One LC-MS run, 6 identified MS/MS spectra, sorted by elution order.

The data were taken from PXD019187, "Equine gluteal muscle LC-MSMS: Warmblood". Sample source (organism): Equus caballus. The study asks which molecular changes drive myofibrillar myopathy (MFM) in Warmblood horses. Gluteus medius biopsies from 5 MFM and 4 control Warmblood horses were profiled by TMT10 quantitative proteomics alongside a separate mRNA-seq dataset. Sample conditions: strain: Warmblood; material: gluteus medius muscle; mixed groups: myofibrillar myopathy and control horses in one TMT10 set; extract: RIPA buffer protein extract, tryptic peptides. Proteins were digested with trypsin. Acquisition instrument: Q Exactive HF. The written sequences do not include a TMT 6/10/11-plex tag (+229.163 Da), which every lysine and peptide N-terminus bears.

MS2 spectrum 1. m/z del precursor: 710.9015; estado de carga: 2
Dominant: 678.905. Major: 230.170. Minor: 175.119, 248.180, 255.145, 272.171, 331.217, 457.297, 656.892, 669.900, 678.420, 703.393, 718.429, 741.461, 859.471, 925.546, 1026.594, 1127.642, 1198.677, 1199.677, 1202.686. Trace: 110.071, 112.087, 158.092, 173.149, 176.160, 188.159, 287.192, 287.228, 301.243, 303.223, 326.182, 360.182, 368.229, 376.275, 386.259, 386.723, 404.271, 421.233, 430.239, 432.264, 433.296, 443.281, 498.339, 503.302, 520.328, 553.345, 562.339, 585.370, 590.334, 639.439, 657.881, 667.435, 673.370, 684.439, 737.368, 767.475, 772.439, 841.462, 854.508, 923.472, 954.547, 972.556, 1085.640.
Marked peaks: y1 +R = 175.119, y2 +P = 272.171, y4 +IL = 498.339, y5 +S = 585.370, y6 +V = 684.439, b1 +T = 331.217, b2 +T = 432.264, b3 +A = 503.302, b4 +S = 590.334, b5 +M[+15.9949] = 737.368, b7 +VS = 923.472, y1-NH3 = 158.092, y2-NH3 = 255.145, y3-NH3 = 368.229, y7-CH4SO = 767.475, y8-CH4SO = 854.508, y9-CH4SO = 925.546, y10-CH4SO = 1026.594, b5-CH4SO = 673.370, b6-CH4SO = 772.439, b7-CH4SO = 859.471, b8-CH4SO = 972.556, b9-CH4SO = 1085.640, a1 = 303.223, a2 = 404.271, a4 = 562.339, prec-CH4SO^2 = 678.905, imm R-NH3 = 112.087, whole tag = 230.170
Sequences that fit:
1. TTASM[+15.9949]VSILPR | secure, 99%
Formula: C58[13C]4H110N15[15N]O19S | Mass error: -5.2 ppm | Explained intensity: 63% | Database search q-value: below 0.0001 | Residues whose order the peaks leave open: none

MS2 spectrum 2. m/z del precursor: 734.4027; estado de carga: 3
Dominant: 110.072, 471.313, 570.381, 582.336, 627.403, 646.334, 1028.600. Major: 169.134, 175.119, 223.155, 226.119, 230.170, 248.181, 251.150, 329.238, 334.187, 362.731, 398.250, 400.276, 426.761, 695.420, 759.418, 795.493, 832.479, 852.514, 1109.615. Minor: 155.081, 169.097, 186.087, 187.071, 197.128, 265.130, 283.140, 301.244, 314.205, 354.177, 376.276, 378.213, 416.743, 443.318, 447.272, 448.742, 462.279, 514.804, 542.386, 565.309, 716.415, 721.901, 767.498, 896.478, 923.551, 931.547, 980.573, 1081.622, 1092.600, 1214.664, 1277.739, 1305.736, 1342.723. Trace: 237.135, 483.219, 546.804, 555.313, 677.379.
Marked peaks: y1 +R = 175.119, y5 = 646.334, y6 +L = 759.418, y7 +H = 896.478, y7^2 = 448.742, y9 +PV = 1092.600, y9^2 = 546.804, b1 +V = 329.238, b2 +A = 400.276, b3 +A = 471.313, b4 +V = 570.381, b5 +G = 627.403, b7 +PA = 795.493, b8 +G = 852.514, b9 +A = 923.551, b10 +G = 980.573, b11 +E = 1109.615, b13 +PV = 1305.736, b14^2 +H = 721.901, y5-CH4SO = 582.336, y6-CH4SO = 695.420, y7-CH4SO = 832.479, y7-CH4SO^2 = 416.743, y8-CH4SO = 931.547, y9-CH4SO = 1028.600, y9-CH4SO^2 = 514.804, y11-CH4SO = 1214.664, y13-CH4SO = 1342.723, a1 = 301.244, a3 = 443.318, a4 = 542.386, a7 = 767.498, a11 = 1081.622, a13 = 1277.739, GP internal = 155.081, PA internal = 169.097, PV-CO internal = 169.134, GAG internal = 186.087, GE internal = 187.071, PV internal = 197.128, HL-CO internal = 223.155, PQ internal = 226.119, VH internal = 237.135, HL internal = 251.150, GPAG internal = 283.140, PVH internal = 334.187, PAGAG internal = 354.177, PVHL internal = 447.272, PAGAGE internal = 483.219, imm H = 110.072, whole tag = 230.170
Sequences that fit:
1. VAAVGPAGAGEPVHLPQM[+15.9949]VR | secure, 99%
Formula: C94[13C]4H162N27[15N]O27S | Mass error: -5.8 ppm | Explained intensity: 86% | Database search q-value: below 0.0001 | Residues whose order the peaks leave open: P6-A7, P12-V13, P16-V19

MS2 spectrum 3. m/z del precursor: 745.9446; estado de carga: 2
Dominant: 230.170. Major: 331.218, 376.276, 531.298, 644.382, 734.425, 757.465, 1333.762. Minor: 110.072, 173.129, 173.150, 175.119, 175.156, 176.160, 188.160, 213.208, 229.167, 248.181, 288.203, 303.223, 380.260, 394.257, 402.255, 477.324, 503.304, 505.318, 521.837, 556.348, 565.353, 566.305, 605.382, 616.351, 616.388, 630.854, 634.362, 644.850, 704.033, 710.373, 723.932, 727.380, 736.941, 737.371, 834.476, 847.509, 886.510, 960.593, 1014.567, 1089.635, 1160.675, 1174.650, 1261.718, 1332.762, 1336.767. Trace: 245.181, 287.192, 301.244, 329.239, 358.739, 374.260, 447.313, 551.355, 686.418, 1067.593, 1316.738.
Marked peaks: y1 +K = 376.276, y2 +T = 477.324, y3 +Q = 605.382, y4 +E = 734.425, y5 +I = 847.509, y6 +L = 960.593, y7 +E = 1089.635, y8 +A = 1160.675, b1 +T = 331.218, b2 +A = 402.255, b3 +E = 531.298, b4 +L = 644.382, b5 +I = 757.465, b6 +E = 886.510, b7 +Q = 1014.567, a1 = 303.223, a2 = 374.260, a3 = 503.304, a4 = 616.388, prec-H2O^2 = 736.941, whole tag = 230.170
Sequences that fit:
1. TAELIEQTK | secure, 99%
Formula: C60[13C]8H117N13[15N]2O21 | Mass error: -0.7 ppm | Explained intensity: 57% | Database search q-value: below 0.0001 | Residues whose order the peaks leave open: none

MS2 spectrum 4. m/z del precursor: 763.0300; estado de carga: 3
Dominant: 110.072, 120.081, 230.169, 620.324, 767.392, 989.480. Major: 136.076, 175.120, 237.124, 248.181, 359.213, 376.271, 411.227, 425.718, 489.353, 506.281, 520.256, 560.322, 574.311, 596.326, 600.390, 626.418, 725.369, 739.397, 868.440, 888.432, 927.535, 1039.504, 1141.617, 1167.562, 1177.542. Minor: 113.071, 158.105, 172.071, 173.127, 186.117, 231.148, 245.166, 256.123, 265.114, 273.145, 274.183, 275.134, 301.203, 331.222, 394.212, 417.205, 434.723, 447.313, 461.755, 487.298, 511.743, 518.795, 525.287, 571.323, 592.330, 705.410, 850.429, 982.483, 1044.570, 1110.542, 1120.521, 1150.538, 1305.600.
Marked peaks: y1 +R = 175.120, y4 +NHV = 525.287, y5 +A = 596.326, y6 +E = 725.369, y7 +Y = 888.432, y8 +T = 989.480, y9 +M = 1120.521, y10 +G = 1177.542, y12 +GA = 1305.600, b1 +E = 359.213, b2 +F = 506.281, b3 +N = 620.324, b4 +F = 767.392, b5 +T = 868.440, b6 +N = 982.483, b7 +G = 1039.504, b8 +A = 1110.542, b9 +G = 1167.562, b5-H2O = 850.429, b9-NH3 = 1150.538, a3 = 592.330, a4 = 739.397, NG internal = 172.071, TY-CO internal = 237.124, TY internal = 265.114, imm H = 110.072, imm F = 120.081, imm Y = 136.076, whole tag = 230.169
Sequences that fit:
1. EFNFTNGAGMTYEANHVR | secure, 99%
Formula: C97[13C]4H148N27[15N]O31S | Mass error: -0.4 ppm | Explained intensity: 64% | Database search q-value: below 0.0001 | Residues whose order the peaks leave open: N15-V17

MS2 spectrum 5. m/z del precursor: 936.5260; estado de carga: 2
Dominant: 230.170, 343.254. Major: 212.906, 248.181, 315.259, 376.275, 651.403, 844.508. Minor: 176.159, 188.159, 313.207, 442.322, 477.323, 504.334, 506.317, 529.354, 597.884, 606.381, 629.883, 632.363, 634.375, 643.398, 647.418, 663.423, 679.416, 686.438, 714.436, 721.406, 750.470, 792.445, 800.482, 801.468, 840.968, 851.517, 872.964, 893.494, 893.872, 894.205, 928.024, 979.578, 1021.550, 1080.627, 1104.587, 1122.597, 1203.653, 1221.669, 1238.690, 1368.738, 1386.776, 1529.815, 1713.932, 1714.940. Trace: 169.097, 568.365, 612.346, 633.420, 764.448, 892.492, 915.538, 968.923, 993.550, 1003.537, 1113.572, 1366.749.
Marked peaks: y1 +K = 376.275, y2 +Q = 504.334, y3 +F = 651.403, y4 +V = 750.470, y5 +T = 851.517, y6 +Q = 979.578, y7 +T = 1080.627, y9 +SA = 1238.690, y10 +Q = 1366.749, y11 +Y = 1529.815, b1 +L = 343.254, b2 +Y = 506.317, b3 +Q = 634.375, b4 +S = 721.406, b5 +A = 792.445, b6 +T = 893.494, b7 +Q = 1021.550, b8 +T = 1122.597, b9 +V = 1221.669, b10 +F = 1368.738, b7-H2O = 1003.537, b8-H2O = 1104.587, b9-H2O = 1203.653, a1 = 315.259, a3 = 606.381, a5 = 764.448, a7 = 993.550, prec-NH3^2 = 928.024, whole tag = 230.170
Sequences that fit:
1. LYQSATQTVFQK | secure, 99%
Formula: C80[13C]8H140N18[15N]2O24 | Mass error: -9.8 ppm | Explained intensity: 59% | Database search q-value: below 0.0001 | Residues whose order the peaks leave open: none

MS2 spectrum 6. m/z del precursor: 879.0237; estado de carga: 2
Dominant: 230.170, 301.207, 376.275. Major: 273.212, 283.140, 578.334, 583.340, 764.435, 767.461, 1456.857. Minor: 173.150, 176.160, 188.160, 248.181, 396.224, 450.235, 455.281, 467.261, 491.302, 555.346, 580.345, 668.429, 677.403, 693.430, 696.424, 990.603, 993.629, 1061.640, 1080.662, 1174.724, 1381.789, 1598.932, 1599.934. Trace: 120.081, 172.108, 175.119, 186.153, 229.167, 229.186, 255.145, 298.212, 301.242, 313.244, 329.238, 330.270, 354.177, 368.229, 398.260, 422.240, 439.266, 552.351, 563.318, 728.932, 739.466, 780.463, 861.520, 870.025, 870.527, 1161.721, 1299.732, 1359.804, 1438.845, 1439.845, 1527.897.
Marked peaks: y1 +K = 376.275, y2 +D = 491.302, y3 +S = 578.334, y4 +V = 677.403, y5 +S = 764.435, y6^2 +L = 439.266, y7 +L = 990.603, y8 +A = 1061.640, y9 +L = 1174.724, y11 +GQ = 1359.804, y12 +P = 1456.857, y12^2 = 728.932, b1 +A = 301.207, b2 +P = 398.260, b3 +G = 455.281, b4 +Q = 583.340, b5 +L = 696.424, b6 +A = 767.461, b8 +LL = 993.629, b9 +S = 1080.662, b12 +VSD = 1381.789, y12-H2O = 1438.845, b10-H2O = 1161.721, a1 = 273.212, a4 = 555.346, a5 = 668.429, a6 = 739.466, prec-H2O^2 = 870.025, prec-NH3^2 = 870.527, PGQ internal = 283.140, LAL internal = 298.212, PGQL internal = 396.224, PGQLA internal = 467.261, PGQLAL internal = 580.345, whole tag = 230.170, y12-H2O 13C = 1439.845
Sequences that fit:
1. APGQLALLSVSDK | secure, 99%
Formula: C73[13C]8H139N17[15N]2O23 | Mass error: -9.8 ppm | Explained intensity: 85% | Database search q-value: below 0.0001 | Residues whose order the peaks leave open: none